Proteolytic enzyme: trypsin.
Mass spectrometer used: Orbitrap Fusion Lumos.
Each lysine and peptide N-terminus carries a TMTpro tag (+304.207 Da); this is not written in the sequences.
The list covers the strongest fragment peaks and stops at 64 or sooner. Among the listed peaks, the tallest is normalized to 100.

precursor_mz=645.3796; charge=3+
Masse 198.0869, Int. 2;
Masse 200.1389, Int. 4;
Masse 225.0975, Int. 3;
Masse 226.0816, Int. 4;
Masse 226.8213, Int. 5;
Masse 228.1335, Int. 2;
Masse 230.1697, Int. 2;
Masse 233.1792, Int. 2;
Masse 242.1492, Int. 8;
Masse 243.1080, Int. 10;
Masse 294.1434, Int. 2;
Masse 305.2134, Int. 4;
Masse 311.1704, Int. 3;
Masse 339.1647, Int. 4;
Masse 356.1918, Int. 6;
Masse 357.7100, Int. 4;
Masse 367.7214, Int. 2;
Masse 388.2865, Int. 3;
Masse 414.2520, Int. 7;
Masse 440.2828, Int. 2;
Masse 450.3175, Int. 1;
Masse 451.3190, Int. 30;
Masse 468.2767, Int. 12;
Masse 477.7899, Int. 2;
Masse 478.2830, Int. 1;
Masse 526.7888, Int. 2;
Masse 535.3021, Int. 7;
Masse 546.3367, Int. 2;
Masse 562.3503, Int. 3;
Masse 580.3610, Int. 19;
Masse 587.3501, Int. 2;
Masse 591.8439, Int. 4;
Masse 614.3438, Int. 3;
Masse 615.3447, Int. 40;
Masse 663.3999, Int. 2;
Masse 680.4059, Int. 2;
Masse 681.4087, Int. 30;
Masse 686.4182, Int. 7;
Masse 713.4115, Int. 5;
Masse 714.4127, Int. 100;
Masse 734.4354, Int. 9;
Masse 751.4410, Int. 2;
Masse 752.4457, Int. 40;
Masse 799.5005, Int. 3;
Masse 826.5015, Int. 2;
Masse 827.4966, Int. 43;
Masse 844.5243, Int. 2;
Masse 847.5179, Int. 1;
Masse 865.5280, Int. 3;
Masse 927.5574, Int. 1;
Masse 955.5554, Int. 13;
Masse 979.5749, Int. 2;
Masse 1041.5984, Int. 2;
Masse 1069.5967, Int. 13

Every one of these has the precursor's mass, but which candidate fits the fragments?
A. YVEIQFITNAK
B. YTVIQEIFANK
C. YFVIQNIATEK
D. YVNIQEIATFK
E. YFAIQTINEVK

Which one? C, YFVIQNIATEK. Counting the matched b and y ions gives 2 for A, 2 for B, 12 for C, 2 for D and 3 for E.

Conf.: confident, 99%
Explained peaks: y1 +K = 451.3190; y2 +E = 580.3610; y3 +T = 681.4087; y4 +A = 752.4457; y5 +I = 865.5280; y6 +N = 979.5749; b1 +Y = 468.2767; b2 +F = 615.3447; b3 +V = 714.4127; b4 +I = 827.4966; b5 +Q = 955.5554; b6 +N = 1069.5967; y2-H2O = 562.3503; y3-H2O = 663.3999; y4-H2O = 734.4354; y4-H2O++ = 367.7214; y5-H2O = 847.5179; a1 = 440.2828; a2 = 587.3501; a3 = 686.4182; a4 = 799.5005; a5 = 927.5574; a6 = 1041.5984; int(NI-CO) = 200.1389; int(NI) = 228.1335; int(IQ) = 242.1492; int(QN) = 243.1080; int(IQN) = 356.1918; tag ion = 305.2134